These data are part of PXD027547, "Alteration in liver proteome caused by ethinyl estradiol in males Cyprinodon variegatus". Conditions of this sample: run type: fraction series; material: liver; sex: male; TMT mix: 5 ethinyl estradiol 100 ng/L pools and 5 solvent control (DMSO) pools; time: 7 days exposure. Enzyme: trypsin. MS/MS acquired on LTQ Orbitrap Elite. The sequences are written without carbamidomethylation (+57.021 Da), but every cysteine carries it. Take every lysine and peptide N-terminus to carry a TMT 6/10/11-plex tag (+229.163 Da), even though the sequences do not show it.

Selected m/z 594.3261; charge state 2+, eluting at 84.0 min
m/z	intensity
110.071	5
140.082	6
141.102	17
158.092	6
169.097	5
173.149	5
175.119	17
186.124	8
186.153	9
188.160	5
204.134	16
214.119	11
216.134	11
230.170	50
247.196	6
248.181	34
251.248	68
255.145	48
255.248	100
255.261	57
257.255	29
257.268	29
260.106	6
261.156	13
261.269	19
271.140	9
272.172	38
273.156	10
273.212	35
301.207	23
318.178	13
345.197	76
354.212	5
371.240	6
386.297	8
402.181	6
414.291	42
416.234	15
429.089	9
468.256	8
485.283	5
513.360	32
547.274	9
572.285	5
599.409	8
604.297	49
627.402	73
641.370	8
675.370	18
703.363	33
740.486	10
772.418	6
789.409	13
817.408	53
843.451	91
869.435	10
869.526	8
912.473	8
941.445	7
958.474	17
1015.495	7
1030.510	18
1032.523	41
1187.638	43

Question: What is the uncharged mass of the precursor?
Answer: The calculation (m/z − 1.00728) × 2 returns 1186.638 Da.

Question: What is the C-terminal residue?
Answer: Arginine, written R.

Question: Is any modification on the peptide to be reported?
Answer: Yes, this peptide carries deamidation on N1.

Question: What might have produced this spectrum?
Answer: N[Deamidated]AMGVNVPR (prob. 99%)

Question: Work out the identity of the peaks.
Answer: 175.119: y1, 272.172: y2, 371.240: y3, 485.283: y4, 641.370: y6, 772.418: y7, 843.451: y8, 345.197: b1, 416.234: b2, 547.274: b3, 604.297: b4, 703.363: b5, 817.408: b6, 158.092: y1-NH3, 255.145: y2-NH3, 354.212: y3-NH3, 468.256: y4-NH3, 675.370: a5, 789.409: a6, 1187.638: precursor, 260.106: internal AMG, 271.140: internal GVN, 402.181: internal MGVN, 230.170: intact tag

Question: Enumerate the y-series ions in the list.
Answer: y1, y2, y3, y4, y6, y7 and y8.